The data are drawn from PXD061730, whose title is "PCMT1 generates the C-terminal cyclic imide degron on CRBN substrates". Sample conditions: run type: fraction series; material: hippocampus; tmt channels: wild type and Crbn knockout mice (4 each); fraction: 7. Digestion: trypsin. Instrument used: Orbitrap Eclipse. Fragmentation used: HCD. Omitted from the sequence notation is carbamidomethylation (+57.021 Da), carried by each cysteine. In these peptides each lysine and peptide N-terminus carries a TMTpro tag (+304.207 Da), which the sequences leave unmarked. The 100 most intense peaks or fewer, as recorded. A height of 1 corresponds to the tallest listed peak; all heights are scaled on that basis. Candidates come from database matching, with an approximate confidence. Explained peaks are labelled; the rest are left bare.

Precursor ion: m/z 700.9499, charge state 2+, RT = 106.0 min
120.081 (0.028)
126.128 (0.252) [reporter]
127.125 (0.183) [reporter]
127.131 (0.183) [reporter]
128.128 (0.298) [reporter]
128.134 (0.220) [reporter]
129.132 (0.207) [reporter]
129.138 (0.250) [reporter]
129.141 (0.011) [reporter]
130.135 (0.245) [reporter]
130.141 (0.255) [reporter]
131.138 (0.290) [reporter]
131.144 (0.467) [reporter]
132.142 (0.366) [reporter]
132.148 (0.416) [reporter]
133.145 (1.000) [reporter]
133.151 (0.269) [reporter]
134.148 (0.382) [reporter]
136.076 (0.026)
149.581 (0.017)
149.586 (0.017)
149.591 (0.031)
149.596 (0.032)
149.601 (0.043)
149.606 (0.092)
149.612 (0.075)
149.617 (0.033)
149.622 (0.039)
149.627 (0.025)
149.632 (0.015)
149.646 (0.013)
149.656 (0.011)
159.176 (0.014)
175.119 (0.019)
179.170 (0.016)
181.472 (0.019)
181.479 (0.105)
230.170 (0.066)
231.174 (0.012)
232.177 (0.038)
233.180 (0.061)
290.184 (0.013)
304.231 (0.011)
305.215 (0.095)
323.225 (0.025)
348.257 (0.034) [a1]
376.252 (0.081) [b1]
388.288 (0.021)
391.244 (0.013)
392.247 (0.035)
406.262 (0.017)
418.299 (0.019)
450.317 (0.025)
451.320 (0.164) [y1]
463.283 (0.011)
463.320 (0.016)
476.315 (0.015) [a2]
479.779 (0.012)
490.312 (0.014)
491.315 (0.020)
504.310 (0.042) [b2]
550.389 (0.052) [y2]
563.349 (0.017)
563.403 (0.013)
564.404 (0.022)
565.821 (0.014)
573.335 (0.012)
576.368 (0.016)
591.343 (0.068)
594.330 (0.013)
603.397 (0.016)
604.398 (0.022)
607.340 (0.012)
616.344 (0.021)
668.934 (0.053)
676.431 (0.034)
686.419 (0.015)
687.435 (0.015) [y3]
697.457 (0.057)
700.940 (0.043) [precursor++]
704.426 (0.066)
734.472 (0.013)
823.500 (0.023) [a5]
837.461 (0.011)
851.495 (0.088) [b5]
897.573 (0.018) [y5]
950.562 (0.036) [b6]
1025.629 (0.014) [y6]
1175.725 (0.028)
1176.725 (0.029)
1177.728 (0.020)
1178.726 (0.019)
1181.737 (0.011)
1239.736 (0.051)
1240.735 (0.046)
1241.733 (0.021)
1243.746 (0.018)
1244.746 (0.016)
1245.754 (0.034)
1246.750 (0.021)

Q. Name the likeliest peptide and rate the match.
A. AQLPHVK [probable, 90%]

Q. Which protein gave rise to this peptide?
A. F-box/LRR-repeat protein 2 (FBXL2, Q9UKC9, Homo sapiens), residues 389 to 395; number of other genes with the same peptide: 1.